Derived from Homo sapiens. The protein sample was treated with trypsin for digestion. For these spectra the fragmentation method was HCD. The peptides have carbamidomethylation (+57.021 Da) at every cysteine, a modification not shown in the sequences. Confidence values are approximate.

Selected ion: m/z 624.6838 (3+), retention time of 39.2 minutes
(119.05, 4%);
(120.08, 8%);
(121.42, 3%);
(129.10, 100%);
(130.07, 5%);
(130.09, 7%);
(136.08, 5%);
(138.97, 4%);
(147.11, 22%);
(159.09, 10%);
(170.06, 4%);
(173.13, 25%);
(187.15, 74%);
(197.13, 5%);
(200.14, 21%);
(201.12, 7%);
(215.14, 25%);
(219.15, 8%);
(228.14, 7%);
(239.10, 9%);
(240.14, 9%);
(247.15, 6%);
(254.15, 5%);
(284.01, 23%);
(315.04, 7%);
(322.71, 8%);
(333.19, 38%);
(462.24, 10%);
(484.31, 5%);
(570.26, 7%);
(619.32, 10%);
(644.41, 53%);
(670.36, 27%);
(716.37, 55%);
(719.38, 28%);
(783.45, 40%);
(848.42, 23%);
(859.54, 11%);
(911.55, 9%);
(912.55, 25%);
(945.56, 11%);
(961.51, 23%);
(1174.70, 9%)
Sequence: EDGRVILKIEKEEWK (near certain, 99%)
Chemical formula: C84H138N22O26 | Calculated mass: 1871.0153 Da | Bonds covered: 8 of 14 | From protein: Leucine-rich repeat-containing protein 39 (LRRC39, Q96DD0) | Position in protein: 59-73 | Species: Homo sapiens | Neutral mass: 1871.030 Da | Order not shown by the fragments: E1-I6, K11-E12
Peak identities: [(147.11, "y1"), (333.19, "y2"), (462.24, "y3"), (719.38, "y5"), (848.42, "y6"), (961.51, "y7"), (670.36, "b6"), (783.45, "b7"), (911.55, "b8"), (129.10, "y1-H2O"), (130.09, "y1-NH3"), (484.31, "internal-LKIE"), (159.09, "imm W")]